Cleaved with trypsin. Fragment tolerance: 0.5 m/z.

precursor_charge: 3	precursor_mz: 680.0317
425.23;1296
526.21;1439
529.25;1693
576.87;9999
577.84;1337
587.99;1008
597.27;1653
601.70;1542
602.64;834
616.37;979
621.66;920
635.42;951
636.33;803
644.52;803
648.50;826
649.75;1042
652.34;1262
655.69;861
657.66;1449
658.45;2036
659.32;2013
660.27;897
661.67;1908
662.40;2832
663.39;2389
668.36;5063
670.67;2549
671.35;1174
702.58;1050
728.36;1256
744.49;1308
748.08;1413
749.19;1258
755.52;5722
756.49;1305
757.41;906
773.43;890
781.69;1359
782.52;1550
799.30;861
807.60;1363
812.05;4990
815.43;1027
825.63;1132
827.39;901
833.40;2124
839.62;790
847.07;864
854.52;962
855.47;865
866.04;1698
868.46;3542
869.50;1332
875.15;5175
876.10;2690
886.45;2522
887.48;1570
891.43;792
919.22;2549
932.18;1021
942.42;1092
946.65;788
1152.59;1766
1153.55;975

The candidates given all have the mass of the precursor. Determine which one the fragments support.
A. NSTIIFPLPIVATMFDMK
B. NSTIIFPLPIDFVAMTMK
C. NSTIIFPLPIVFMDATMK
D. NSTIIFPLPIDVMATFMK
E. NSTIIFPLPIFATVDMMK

Candidate D, NSTIIFPLPIDVMATFMK. Matches among the b and y ions: 11 for A, 11 for B, 10 for C, 15 for D and 10 for E.

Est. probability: 0.99
Annotation:
  425.23 y3 +FMK
  526.21 y4 +T
  597.27 y5 +A
  728.36 y6 +M
  827.39 y7 +V
  942.42 y8 +D
  1152.59 y10 +PI
  576.87 y10^2+
  755.52 y13^2+ +FPL
  812.05 y14^2+ +I
  868.46 y15^2+ +I
  919.22 y16^2+ +T
  529.25 b5
  773.43 b7 +FP
  886.45 b8 +L
  807.60 b15^2+
  946.65 b17^2+ +FM
  887.48 b8 isotope
  1153.55 y10 isotope